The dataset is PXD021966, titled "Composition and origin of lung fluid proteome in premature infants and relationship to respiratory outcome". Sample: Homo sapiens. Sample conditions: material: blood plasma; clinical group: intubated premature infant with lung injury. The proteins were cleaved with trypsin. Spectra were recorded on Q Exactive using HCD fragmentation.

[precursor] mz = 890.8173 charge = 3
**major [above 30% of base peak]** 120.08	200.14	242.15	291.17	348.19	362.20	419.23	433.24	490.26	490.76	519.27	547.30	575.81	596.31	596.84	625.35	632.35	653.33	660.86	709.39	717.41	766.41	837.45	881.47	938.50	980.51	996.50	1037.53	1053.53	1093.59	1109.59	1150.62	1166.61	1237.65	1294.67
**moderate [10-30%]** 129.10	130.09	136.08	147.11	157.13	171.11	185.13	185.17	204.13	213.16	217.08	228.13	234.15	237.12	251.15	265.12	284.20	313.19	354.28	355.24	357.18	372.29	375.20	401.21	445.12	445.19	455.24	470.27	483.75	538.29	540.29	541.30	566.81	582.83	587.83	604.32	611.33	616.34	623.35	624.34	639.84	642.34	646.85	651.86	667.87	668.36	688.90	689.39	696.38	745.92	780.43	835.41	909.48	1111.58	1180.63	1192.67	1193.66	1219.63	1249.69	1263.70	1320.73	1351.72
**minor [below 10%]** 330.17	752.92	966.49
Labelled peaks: nothing assigned
Best hit: not identified
Neutral mass: 2669.430 Da